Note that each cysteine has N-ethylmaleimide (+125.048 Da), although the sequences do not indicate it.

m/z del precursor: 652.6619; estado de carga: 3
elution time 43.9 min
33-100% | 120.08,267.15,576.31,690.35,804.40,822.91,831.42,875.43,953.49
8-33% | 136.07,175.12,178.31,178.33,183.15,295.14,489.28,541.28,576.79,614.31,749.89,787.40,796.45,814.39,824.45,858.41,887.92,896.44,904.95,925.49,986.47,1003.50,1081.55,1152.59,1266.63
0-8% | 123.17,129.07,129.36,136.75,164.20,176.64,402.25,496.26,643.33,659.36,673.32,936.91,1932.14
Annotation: 831.42 y14++, 120.08 F immonium, 822.91 y14-NH3++, 804.40 y7, 267.15 a2, 953.49 b7, 690.35 y6, 576.31 y5, 875.43 y8, 489.28 y4, 1081.55 b8, 824.45 b6, 904.95 y15++, 896.44 y15-NH3++, 541.28 b8++, 295.14 b2, 858.41 y8-NH3, 136.07 Y immonium, 1152.59 b9, 175.12 y1, 749.89 y13++, 614.31 b4, 986.47 y9-NH3, 796.45 a6, 1003.50 y9, 925.49 a7, 1266.63 b10, 576.79 b9++, 402.25 y3, 673.32 y6-NH3
First choice: FFYRPIEQANNSSQVR
Probability: 0.99
Modifications: none
Molecular formula: C87H130N26O26
Intensity explained: 85%
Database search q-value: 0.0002
From protein: ATP-dependent DNA helicase II subunit 2 (KU80, A0A059XCF6)
Protein positions: 397-412
Neutral mass: 1954.964 Da
Residues whose order the peaks leave open: P5-I6, Q14-V15

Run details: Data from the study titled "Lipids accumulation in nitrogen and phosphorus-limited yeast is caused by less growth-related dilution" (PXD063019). Species in the dataset: Yarrowia lipolytica and Rhodotorula toruloides. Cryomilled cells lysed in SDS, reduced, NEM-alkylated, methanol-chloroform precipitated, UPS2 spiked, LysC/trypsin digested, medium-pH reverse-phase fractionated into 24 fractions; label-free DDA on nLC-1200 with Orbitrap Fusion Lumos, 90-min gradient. Sample details: strain: IFO0880; material: cells; method: label-free data-dependent acquisition, Orbitrap Fusion Lumos. Proteolysis: trypsin. The experiment used HCD for fragmentation.